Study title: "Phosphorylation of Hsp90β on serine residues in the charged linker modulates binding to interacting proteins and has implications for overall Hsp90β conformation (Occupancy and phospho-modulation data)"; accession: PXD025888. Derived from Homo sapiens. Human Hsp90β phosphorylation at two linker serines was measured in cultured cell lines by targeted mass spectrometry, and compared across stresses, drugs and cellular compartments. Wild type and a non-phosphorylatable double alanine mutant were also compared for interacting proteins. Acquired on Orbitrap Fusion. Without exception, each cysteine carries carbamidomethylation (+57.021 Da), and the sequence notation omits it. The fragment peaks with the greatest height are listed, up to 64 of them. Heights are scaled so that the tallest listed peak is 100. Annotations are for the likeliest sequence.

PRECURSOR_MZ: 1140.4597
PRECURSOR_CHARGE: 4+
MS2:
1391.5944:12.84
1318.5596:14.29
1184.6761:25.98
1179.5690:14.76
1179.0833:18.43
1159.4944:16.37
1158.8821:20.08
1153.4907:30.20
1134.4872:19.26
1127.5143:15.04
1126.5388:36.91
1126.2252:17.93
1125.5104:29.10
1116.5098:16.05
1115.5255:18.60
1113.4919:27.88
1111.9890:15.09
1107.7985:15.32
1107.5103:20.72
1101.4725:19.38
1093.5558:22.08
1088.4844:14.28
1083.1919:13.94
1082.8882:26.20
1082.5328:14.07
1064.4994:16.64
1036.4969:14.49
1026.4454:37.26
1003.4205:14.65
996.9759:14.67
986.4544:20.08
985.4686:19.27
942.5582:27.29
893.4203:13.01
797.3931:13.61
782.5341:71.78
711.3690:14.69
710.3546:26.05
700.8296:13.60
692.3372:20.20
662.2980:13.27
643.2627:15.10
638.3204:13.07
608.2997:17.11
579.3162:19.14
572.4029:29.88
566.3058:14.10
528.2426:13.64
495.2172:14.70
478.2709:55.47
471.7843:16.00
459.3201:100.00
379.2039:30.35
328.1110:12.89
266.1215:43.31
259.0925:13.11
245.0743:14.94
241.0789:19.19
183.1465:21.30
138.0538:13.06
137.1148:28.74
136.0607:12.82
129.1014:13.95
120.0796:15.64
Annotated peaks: nothing assigned
Ranked matches: unknown
Observed mass: 4557.810 Da